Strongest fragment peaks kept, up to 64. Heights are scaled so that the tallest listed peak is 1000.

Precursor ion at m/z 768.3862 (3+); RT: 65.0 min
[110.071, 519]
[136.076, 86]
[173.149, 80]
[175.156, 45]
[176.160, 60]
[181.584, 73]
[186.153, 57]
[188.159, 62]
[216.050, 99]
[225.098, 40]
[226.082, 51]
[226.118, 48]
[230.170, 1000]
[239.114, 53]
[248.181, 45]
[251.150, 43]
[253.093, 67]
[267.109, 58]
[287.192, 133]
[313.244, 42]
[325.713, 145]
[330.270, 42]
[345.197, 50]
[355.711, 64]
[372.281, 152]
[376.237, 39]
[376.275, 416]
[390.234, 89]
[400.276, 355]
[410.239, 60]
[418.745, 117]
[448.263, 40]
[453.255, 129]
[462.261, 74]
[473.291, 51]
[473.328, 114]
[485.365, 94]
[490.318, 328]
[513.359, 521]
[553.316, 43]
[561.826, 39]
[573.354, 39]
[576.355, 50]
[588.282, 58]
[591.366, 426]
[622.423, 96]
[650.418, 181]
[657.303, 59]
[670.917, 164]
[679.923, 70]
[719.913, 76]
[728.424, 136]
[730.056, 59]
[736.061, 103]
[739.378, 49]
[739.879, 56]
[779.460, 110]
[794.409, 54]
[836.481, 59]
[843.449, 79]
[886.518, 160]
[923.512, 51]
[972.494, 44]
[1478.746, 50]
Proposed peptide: (tmt)-GLLHEGSLS(ph)QEDHTNK(tmt), 80%; (tmt)-GLLHEGS(ph)LSQEDHTNK(tmt), 20%
These differ only in where the modification sits.
Protein match: Uncharacterized protein (PF3D7_1138700, Q8IHX8) | Position in protein: 1412-1427 | Organism: Plasmodium falciparum | Observed mass: 2302.137 Da
Annotated peaks, assuming the first: immonium H 110.07; internal DH-CO 225.10; tag ion 230.17; internal HT 239.11; internal LH 251.15; internal DH 253.09; internal HE 267.11; b1 287.19; b4++ 325.71; y4-H2O++ 355.71; a2 372.28; y1 376.28; b5++ 390.23; b2 400.28; b6++ 418.75; b7-H2O++ 453.26; b7++ 462.26; y2-NH3 473.29; a3 485.37; y2 490.32; b3 513.36; b9-H3PO4++ 553.32; y3-H2O 573.35; y3 591.37; a4 622.42; b4 650.42; y4 728.42; b12-H3PO4++ 739.38; b12-H3PO4++ isotope 739.88; b5 779.46; b6 836.48; y5 843.45; b7 923.51; y6 972.49

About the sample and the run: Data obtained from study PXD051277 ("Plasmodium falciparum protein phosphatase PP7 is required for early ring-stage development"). The origin of the sample is Plasmodium falciparum 3D7. Conditions of this sample: strain: 3D7 DiCre PP7-HA:loxP; material: schizonts (saponin-lysed parasite pellet); medium: RPMI 1640 with Albumax II in human erythrocytes; extract: SMOAC phosphopeptide enrichment, basic reversed-phase fractionation; tmt channels: vehicle (DMSO) vs rapamycin-induced PP7 disruption, 5 each; fraction: fraction 4. Proteolysis: trypsin. MS/MS on Orbitrap Eclipse, fragmentation by HCD.